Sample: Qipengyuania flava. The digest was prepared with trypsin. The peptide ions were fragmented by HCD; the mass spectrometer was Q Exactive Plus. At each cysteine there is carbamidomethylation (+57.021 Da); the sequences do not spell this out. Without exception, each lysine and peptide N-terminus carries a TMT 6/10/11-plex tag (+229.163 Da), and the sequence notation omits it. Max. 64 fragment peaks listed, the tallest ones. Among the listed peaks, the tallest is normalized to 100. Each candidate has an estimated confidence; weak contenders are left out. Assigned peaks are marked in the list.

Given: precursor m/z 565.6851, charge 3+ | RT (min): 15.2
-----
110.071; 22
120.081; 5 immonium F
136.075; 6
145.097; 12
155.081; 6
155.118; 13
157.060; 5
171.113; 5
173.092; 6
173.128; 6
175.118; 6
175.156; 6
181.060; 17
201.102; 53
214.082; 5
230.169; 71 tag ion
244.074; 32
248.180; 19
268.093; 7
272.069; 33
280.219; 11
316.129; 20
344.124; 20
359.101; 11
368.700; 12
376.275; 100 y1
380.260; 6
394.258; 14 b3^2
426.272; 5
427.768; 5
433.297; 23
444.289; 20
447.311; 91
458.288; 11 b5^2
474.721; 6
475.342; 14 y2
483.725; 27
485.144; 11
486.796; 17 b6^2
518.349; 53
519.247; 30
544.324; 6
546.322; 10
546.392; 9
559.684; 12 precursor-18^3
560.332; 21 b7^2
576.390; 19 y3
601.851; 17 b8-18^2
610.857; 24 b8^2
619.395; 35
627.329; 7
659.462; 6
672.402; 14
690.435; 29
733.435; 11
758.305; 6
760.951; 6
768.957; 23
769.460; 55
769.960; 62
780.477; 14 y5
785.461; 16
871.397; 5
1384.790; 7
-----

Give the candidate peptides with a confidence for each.
KAEGAGFTVK (prob. 99%)